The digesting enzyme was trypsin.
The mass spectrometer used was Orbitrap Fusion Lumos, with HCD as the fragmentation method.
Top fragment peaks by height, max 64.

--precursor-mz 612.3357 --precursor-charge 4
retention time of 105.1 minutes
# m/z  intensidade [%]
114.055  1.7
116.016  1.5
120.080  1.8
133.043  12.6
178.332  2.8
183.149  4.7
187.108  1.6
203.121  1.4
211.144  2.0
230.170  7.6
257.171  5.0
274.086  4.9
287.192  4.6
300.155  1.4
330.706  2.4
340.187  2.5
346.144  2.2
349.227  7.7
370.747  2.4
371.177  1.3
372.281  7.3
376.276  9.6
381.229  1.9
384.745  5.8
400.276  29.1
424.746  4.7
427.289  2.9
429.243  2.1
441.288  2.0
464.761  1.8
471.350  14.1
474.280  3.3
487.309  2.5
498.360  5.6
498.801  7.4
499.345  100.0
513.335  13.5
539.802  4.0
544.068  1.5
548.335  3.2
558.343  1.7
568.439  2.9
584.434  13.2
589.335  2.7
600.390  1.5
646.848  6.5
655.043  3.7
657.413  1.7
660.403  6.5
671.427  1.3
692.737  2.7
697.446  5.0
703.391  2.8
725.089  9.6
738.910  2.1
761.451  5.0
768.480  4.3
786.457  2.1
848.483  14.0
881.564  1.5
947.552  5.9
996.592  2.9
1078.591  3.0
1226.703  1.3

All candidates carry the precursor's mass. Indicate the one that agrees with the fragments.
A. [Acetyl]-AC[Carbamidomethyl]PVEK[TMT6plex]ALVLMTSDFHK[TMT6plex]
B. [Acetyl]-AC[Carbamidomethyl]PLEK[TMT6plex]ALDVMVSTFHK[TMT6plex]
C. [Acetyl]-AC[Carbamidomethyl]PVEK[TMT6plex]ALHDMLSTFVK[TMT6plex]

Choice B ([Acetyl]-AC[Carbamidomethyl]PLEK[TMT6plex]ALDVMVSTFHK[TMT6plex]). b and y ions matched in the spectrum: 9 for A, 22 for B and 5 for C.

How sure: 99%
Labelled peaks: 376.276 is y1 | 513.335 is y2 | 257.171 is y2++ | 660.403 is y3 | 330.706 is y3++ | 761.451 is y4 | 381.229 is y4++ | 848.483 is y5 | 424.746 is y5++ | 947.552 is y6 | 474.280 is y6++ | 1078.591 is y7 | 539.802 is y7++ | 589.335 is y8++ | 646.848 is y9++ | 703.391 is y10++ | 738.910 is y11++ | 655.043 is y13+++ | 692.737 is y14+++ | 725.089 is y15+++ | 544.068 is y15++++ | 114.055 is b1 | 274.086 is b2 | 300.155 is internal ALD | 340.187 is internal PLE | 346.144 is internal DVM | 371.177 is internal C[Carbamidomethyl]PL | 558.343 is internal EK[TMT6plex]A | 600.390 is internal LEK[TMT6plex] | 657.413 is internal K[TMT6plex]ALD | 671.427 is internal LEK[TMT6plex]A | 697.446 is internal PLEK[TMT6plex] | 768.480 is internal PLEK[TMT6plex]A | 881.564 is internal PLEK[TMT6plex]AL | 120.080 is immonium F | 133.043 is immonium C(cam) | 230.170 is whole tag